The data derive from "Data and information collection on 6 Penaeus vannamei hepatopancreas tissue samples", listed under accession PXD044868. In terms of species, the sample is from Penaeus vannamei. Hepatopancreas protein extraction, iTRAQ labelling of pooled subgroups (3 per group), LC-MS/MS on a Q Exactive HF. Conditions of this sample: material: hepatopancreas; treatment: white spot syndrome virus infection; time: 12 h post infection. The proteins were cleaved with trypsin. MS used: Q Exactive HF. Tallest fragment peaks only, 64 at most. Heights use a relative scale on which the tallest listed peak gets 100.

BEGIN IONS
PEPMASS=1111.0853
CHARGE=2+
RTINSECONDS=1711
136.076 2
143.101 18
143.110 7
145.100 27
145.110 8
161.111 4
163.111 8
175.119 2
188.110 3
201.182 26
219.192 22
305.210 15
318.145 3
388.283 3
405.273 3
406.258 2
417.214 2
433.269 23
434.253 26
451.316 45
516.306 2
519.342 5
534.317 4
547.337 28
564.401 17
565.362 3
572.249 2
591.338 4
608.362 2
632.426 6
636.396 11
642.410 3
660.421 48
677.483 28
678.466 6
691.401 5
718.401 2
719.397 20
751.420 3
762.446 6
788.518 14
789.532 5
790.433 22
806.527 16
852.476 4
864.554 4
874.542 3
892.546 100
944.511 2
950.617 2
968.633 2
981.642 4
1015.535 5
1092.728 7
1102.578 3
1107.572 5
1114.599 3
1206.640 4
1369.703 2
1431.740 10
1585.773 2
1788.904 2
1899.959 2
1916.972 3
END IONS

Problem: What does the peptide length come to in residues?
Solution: 15 amino acid residues.

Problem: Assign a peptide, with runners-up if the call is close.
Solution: (itraq8)-QTGQAPGYVYTDANK(itraq8)
Posterior probability: 99%
Next best: none

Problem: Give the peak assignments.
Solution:
ion	m/z
y1	451.316
b1	433.269
b5	790.433
b4	719.397
cleaved tag	305.210
y3	636.396
y10	1431.740
b8	1107.572
y6	1015.535
a4	691.401
b2	534.317
b3	591.338
b9	1206.640
y5	852.476
y4	751.420
precursor-NH3++	1102.578
y2	565.362
a1	405.273
y7	1114.599
internal-PGY	318.145
immonium Y	136.076
b2-H2O	516.306
internal-PGYV	417.214
y14	1788.904
b7	944.511
b10	1369.703
b12	1585.773

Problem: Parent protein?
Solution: Cytochrome c (C7M84_019778, A0A423SDW2), residues 45 to 59 (shared; other genes: 1).